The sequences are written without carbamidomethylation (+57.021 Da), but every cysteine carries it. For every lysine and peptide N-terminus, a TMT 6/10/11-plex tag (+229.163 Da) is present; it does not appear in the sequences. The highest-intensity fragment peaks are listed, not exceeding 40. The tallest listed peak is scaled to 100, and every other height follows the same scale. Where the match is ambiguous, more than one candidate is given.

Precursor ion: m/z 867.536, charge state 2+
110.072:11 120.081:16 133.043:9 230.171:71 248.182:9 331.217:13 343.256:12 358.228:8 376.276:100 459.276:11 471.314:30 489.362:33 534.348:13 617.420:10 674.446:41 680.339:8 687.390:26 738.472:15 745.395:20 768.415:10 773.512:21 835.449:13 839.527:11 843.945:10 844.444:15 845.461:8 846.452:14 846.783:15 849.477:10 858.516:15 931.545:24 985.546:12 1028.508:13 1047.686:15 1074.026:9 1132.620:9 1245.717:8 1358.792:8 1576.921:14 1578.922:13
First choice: TQIDGQLFLIK
Estimated confidence: 99%
Modified residues: only the fixed ones
Elemental formula: C75[13C]8H138N16[15N]2O21
Share of listed intensity explained: 47%
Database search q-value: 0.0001
Neutral mass: 1733.057 Da
Explained peaks:
  120.08 immonium F
  230.17 whole tag
  331.22 b(1)
  376.28 y(1)
  459.28 b(2)
  489.36 y(2)
  687.39 b(4)
  858.52 precursor-H2O++
  985.55 b(7)
  1047.69 y(7)
  1132.62 b(8)
  1245.72 b(9)
  1358.79 b(10)

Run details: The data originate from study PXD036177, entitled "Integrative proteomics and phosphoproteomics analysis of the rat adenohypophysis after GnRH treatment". Source species: Rattus norvegicus. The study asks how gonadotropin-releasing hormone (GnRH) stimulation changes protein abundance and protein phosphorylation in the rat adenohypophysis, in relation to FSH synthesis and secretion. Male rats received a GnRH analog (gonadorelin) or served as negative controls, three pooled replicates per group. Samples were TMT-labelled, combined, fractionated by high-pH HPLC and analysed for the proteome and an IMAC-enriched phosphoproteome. Sample conditions: material: adenohypophysis; multiplexed conditions: negative control and GnRH (gonadorelin) treated. The protein sample was treated with trypsin for digestion. Fragmentation was carried out by HCD, with Q Exactive HF as the instrument.